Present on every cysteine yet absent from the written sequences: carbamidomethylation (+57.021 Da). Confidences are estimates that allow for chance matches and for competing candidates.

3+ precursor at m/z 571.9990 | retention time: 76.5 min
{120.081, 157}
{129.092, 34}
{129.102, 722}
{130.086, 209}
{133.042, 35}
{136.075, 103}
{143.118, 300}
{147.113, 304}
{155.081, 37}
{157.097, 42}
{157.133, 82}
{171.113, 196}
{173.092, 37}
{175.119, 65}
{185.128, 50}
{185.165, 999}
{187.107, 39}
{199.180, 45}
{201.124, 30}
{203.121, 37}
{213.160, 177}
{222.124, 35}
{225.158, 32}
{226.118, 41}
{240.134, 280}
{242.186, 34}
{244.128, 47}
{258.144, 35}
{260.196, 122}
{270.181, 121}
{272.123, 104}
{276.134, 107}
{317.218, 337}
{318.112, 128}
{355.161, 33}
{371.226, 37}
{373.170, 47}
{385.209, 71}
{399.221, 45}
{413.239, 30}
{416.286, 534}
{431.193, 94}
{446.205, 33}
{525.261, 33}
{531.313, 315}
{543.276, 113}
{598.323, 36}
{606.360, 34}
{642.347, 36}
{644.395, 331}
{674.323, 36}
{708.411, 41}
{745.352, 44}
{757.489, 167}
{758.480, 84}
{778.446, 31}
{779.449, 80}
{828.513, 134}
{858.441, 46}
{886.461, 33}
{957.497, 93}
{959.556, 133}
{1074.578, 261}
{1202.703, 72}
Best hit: IVGIEKDMAIIDVGLK, high, 99%
Share of listed intensity explained: 81%
Backbone bonds with an ion: 12 of 15
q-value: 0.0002
Observed mass: 1712.975 Da
Fragment ions: 129.102 [y_1-H2O], 130.086 [y_1-NH3], 143.118 [internal GI-CO], 147.113 [y_1], 157.097 [internal VG], 157.133 [internal AI-CO], 171.113 [internal GI], 185.128 [internal AI], 185.165 [a_2], 213.160 [b_2], 240.134 [internal EK-H2O], 242.186 [a_3], 244.128 [internal KD], 258.144 [internal EK], 260.196 [y_2], 270.181 [b_3], 272.123 [internal DVG], 317.218 [y_3], 318.112 [internal DMA], 355.161 [internal EKD-H2O], 371.226 [internal IEK], 373.170 [internal EKD], 385.209 [internal IDVG], 399.221 [internal VGIE], 413.239 [internal AIID], 416.286 [y_4], 431.193 [internal DMAI], 446.205 [internal KDMA], 531.313 [y_5], 644.395 [y_6], 757.489 [y_7], 828.513 [y_8], 886.461 [b_8], 957.497 [b_9], 959.556 [y_9], 1074.578 [y_10]

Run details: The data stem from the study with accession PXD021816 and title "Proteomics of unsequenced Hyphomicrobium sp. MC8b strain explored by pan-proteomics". Sample organism: Hyphomicrobium sp. MC8b. Sample details: strain: MC8b; material: cells; medium: mineral minimal medium; time: exponential phase; genome: PRJEB40967. Digestion protease: trypsin. Instrument | Q Exactive HF.